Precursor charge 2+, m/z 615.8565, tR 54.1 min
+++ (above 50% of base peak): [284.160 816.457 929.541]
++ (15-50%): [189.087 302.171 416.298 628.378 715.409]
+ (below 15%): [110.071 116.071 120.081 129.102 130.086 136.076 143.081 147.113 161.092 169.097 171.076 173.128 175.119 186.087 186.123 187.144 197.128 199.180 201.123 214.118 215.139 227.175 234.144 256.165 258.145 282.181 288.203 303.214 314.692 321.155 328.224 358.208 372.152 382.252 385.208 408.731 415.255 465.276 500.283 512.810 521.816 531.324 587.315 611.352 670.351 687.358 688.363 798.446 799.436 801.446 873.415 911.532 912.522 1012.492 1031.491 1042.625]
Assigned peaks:
147.113,y1
303.214,y2
416.298,y3
531.324,y4
628.378,y5
314.692,y5++
715.409,y6
358.208,y6++
816.457,y7
408.731,y7++
929.541,y8
465.276,y8++
1042.625,y9
521.816,y9++
189.087,b2
302.171,b3
415.255,b4
129.102,y1-H2O
130.086,y1-NH3
611.352,y5-NH3
798.446,y7-H2O
799.436,y7-NH3
911.532,y8-H2O
912.522,y8-NH3
512.810,y9-H2O++
171.076,b2-H2O
284.160,b3-H2O
161.092,a2
187.144,int. TI-CO
197.128,int. TI-H2O
199.180,int. IL-CO
215.139,int. TI
227.175,int. IL
328.224,int. TIL
Hits:
* STILTSPDLRK (0.99)
Modifications: none
Chemical formula: C53H95N15O18
Precursor error: +0.4 ppm
Explained intensity: 78%
Source protein: Aspartate aminotransferase, mitochondrial (GOT2, P12344)
Measured neutral mass: 1229.698 Da

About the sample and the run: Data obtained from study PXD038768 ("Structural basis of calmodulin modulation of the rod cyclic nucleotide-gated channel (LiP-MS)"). Sample: Bos taurus. Sample conditions: material: rod outer segment membranes. The proteins were cleaved with trypsin. Peptides were fragmented with HCD and the spectra were recorded on Orbitrap Exploris 480.